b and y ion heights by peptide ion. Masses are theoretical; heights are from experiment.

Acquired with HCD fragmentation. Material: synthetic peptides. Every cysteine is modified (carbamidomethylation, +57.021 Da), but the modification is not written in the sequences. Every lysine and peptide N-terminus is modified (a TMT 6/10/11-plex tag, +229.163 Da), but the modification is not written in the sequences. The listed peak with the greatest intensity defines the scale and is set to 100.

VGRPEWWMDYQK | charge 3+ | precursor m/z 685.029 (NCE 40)
1) 271.684:8 = b3++
2) 329.239:16 = b1
3) 376.276:100 = y1
4) 384.732:38 = b5++
5) 386.260:10 = b2
6) 477.772:13 = b6++
7) 504.334:37 = y2
8) 542.361:43 = b3
9) 570.811:18 = b7++
10) 636.331:8 = b8++
11) 667.398:92 = y3
12) 693.845:96 = b9++
13) 775.377:11 = b10++
14) 782.425:51 = y4
15) 913.465:38 = y5
16) 1099.544:13 = y6
17) 1140.615:9 = b7
18) 1285.624:9 = y7
19) 1386.683:36 = b9

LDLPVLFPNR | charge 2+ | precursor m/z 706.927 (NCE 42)
1) 175.119:39 = y1
2) 289.162:2 = y2
3) 343.254:20 = b1
4) 386.215:23 = y3
5) 458.281:100 = b2
6) 533.283:7 = y4
7) 571.365:32 = b3
8) 646.367:4 = y5
9) 668.418:8 = b4
10) 745.436:2 = y6
11) 767.486:21 = b5
12) 842.488:16 = y7
13) 880.570:11 = b6
14) 955.572:27 = y8
15) 1027.639:3 = b7
16) 1070.599:5 = y9

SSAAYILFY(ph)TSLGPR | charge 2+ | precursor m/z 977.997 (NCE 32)
1) 175.119:26 = y1
2) 272.172:22 = y2
3) 317.202:30 = b1
4) 329.193:55 = y3
5) 404.234:37 = b2
6) 442.277:10 = y4
7) 475.271:52 = b3
8) 529.309:10 = y5
9) 546.308:77 = b4
10) 630.357:17 = y6
11) 709.372:100 = b5
12) 822.456:87 = b6
13) 873.387:20 = y7
14) 935.540:53 = b7
15) 1020.455:43 = y8
16) 1082.608:21 = b8
17) 1133.539:65 = y9
18) 1246.623:34 = y10
19) 1325.638:11 = b9
20) 1409.687:25 = y11
21) 1480.724:25 = y12
22) 1551.761:12 = y13
23) 1638.793:16 = y14

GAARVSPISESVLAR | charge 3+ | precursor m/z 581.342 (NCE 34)
1) 175.119:97 = y1
2) 246.156:6 = y2
3) 287.192:3 = b1
4) 293.187:48 = b4++
5) 342.721:3 = b5++
6) 358.229:10 = b2
7) 359.240:6 = y3
8) 386.237:26 = b6++
9) 429.266:13 = b3
10) 458.309:10 = y4
11) 486.280:19 = y9++
12) 491.306:13 = b8++
13) 529.796:3 = y10++
14) 534.822:13 = b9++
15) 545.341:39 = y5
16) 599.343:52 = b10++
17) 642.859:94 = b11++
18) 674.383:16 = y6
19) 692.393:100 = b12++
20) 692.899:61 = y13++
21) 748.935:65 = b13++
22) 761.415:61 = y7
23) 784.454:35 = b14++
24) 874.499:16 = y8
25) 971.552:35 = y9
26) 1058.584:13 = y10
27) 1157.652:10 = y11